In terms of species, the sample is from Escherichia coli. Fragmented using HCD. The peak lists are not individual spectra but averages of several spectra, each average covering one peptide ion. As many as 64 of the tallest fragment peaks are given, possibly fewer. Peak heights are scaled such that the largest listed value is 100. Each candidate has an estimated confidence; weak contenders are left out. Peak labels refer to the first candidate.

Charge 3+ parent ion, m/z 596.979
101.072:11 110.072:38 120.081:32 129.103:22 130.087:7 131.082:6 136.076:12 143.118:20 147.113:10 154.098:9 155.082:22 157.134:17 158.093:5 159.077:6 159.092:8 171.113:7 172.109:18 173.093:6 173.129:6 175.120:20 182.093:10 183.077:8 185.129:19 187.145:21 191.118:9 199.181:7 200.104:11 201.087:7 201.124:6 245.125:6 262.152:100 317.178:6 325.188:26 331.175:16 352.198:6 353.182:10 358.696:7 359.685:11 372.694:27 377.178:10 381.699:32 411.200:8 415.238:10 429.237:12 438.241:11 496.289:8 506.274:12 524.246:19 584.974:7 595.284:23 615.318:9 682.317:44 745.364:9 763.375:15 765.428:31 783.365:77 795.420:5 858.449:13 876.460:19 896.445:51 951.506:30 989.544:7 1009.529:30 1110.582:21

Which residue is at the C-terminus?
That is arginine (R).

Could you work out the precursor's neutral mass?
Computed: 1787.915 Da. Method: (m/z − 1.00728) × 3.

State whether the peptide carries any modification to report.
No modification to report.

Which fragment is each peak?
175.120 -> y1 +R | 262.152 -> y2 +S | 377.178 -> y3 +D | 524.246 -> y4 +F | 595.284 -> y5 +A | 682.317 -> y6 +S | 783.365 -> y7 +T | 896.445 -> y8 +I | 1009.529 -> y9 +L | 1110.582 -> y10 +T | 795.420 -> y15²⁺ | 200.104 -> b2 +QA | 158.093 -> y1-NH3 | 245.125 -> y2-NH3 | 615.318 -> y11-H2O²⁺ | 182.093 -> b2-H2O | 183.077 -> b2-NH3 | 352.198 -> b4-H2O | 353.182 -> b4-NH3 | 331.175 -> b7-H2O²⁺ | 763.375 -> b8-NH3 | 381.699 -> b8-H2O²⁺ | 876.460 -> b9-NH3 | 438.241 -> b9-H2O²⁺ | 989.544 -> b10-NH3 | 101.072 -> a1 | 172.109 -> a2 | 131.082 -> internal SA-CO | 143.118 -> internal GI-CO | 155.082 -> internal AT-H2O | 157.134 -> internal IA-CO | 159.077 -> internal SA | 171.113 -> internal GI | 173.093 -> internal AT | 185.129 -> internal IA | 411.200 -> internal ATHT | 110.072 -> immonium H | 120.081 -> immonium F

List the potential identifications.
QAGIATHTLITSAFDSR
Probability correct: 0.99

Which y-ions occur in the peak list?
y1, y2, y3, y4, y5, y6, y7, y8, y9, y10 and y15.